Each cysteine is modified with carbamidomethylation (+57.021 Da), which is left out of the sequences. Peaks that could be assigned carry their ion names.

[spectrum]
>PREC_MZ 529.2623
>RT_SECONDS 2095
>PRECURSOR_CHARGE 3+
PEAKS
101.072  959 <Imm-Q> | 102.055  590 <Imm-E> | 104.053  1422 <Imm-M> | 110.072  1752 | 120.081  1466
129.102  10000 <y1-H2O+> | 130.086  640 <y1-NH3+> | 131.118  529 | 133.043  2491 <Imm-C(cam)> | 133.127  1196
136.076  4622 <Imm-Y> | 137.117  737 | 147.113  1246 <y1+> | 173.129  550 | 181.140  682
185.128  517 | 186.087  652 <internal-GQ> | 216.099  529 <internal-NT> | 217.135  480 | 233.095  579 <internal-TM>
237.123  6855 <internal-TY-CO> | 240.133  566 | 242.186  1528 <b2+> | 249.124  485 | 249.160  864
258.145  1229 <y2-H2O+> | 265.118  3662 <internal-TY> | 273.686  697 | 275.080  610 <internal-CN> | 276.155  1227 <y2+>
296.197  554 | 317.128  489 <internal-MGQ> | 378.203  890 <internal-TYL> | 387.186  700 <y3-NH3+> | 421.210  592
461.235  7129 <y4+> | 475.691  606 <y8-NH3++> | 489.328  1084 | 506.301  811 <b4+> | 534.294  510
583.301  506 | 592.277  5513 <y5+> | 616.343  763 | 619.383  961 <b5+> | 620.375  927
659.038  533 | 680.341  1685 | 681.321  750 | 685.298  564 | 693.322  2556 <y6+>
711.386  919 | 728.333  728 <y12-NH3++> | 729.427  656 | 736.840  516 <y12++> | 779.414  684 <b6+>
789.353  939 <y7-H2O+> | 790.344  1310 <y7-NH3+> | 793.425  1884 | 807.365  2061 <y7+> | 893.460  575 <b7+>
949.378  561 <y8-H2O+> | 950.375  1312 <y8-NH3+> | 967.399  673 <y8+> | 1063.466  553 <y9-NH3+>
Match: LKTYLCNTMGQEK - almost certain
Mods: only the fixed ones
Elemental formula: C67H112N18O22S2
Mass error: +0.7 ppm
Explained intensity: 75%
Taxon: Homo sapiens
Measured neutral mass: 1584.765 Da
Residues whose order the peaks leave open: T3-Y4, G10-Q11

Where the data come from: The sample under study is from Homo sapiens. Conditions of this sample: extract: whole proteome; method: triplex SILAC (light/medium/heavy), basic reversed-phase fractionation, Q Exactive; silac mix: light DMSO, medium lenalidomide 1 uM, heavy lenalidomide 10 uM; fraction: 08. Protease used: trypsin. Acquired with HCD fragmentation.